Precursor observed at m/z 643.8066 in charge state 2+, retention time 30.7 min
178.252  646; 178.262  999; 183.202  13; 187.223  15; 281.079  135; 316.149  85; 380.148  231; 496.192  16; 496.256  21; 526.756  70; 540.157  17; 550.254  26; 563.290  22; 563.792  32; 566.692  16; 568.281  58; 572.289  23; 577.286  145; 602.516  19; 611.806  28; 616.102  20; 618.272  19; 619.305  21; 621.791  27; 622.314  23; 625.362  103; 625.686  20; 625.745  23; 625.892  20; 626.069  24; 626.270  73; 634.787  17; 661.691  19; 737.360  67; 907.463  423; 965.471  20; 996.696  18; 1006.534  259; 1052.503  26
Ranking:
#1 YASGRTTGIVM[Oxidation]D 0.99
PTMs: oxidation on M11
Precursor mass error: +1.1 ppm
Intensity explained: 41%
Cleavages seen: 6 of 11
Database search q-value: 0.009
Interpreted peaks:
178.252  646 = n/a; 178.262  999 = n/a; 183.202  13 = n/a; 187.223  15 = n/a; 281.079  135 = y2; 316.149  85 = y3-CH4SO; 380.148  231 = y3; 496.192  16 = n/a; 496.256  21 = n/a; 526.756  70 = y10²⁺; 540.157  17 = n/a; 550.254  26 = y5; 563.290  22 = n/a; 563.792  32 = n/a; 566.692  16 = n/a; 568.281  58 = b11-H2O²⁺; 572.289  23 = n/a; 577.286  145 = b11²⁺; 602.516  19 = n/a; 611.806  28 = precursor-CH4SO²⁺; 616.102  20 = n/a; 618.272  19 = n/a; 619.305  21 = n/a; 621.791  27 = n/a; 622.314  23 = n/a; 625.362  103 = n/a; 625.686  20 = n/a; 625.745  23 = n/a; 625.892  20 = n/a; 626.069  24 = n/a; 626.270  73 = n/a; 634.787  17 = n/a; 661.691  19 = n/a; 737.360  67 = b7; 907.463  423 = b9; 965.471  20 = y9; 996.696  18 = n/a; 1006.534  259 = b10; 1052.503  26 = y10

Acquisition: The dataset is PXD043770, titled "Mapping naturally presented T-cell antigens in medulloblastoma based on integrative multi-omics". Sample species: Homo sapiens. Conditions of this sample: material: brain tumor tissue; clinical group: medulloblastoma; extract: HLA class I immunoprecipitation (W6/32). A protease was not used on the sample before the peptides were measured. Recorded with CID fragmentation (instrument: Orbitrap Fusion Lumos).